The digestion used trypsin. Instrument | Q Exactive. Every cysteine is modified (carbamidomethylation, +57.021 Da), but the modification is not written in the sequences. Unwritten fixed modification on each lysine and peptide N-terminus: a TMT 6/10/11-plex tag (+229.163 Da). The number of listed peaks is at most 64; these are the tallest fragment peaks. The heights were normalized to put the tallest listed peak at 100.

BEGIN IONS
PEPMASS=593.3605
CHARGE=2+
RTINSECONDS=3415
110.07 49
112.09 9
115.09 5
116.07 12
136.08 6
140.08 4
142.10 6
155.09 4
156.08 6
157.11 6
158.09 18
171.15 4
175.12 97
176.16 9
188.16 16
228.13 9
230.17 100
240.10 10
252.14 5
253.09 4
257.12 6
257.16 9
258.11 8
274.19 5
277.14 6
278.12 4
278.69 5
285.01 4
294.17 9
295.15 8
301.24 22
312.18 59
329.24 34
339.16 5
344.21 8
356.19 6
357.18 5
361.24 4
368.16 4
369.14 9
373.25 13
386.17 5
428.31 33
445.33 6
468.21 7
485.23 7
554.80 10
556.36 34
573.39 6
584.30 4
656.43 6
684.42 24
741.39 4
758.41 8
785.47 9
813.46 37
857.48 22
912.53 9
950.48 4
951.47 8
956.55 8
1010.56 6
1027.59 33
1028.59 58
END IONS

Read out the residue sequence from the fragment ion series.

Neutral mass 1184.706 Da (precursor m/z 593.3605, 2+).

y-ion ladder, read starting at the C-terminus, from H2O plus a proton (19.018):
y1 175.12: +156.10 = R
y2 274.19: +99.07 = V
y3 373.25: +99.06 = V
y ion 758.41: +385.16 = residues not identified by this step
y ion 857.48: +99.07 = V
Delta (MH+ - last y): 328.23 = V with the terminal +229.16

b series from the N-terminal end, starting value H+ (1.007):
b1 329.24: +328.23 = V with the terminal +229.16
b2 428.31: +99.07 = V
b3 556.36: +128.05 = Q
b4 684.42: +128.06 = Q
b5 813.46: +129.04 = E
b6 912.53: +99.07 = V
Going from the last b ion to the whole peptide (MH+ minus water): 255.17 = a gap that may be R + V (this step gives no order)

Peptide matched to the spectrum: VVQQEVVR, computed mass 1184.708 Da.

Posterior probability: 0.99
Assigned peaks: 175.12 y(1), 274.19 y(2), 373.25 y(3), 758.41 y(6), 857.48 y(7), 329.24 b(1), 428.31 b(2), 556.36 b(3), 684.42 b(4), 813.46 b(5), 912.53 b(6), 157.11 y(1)-H2O, 158.09 y(1)-NH3, 257.16 y(2)-NH3, 741.39 y(6)-NH3, 301.24 a(1), 656.43 a(4), 785.47 a(5), 339.16 internal QEV-H2O, 356.19 internal VQQ, 357.18 internal QEV, 368.16 internal QQE-H2O, 386.17 internal QQE, 485.23 internal VQQE, 112.09 R-NH3 immonium, 230.17 intact tag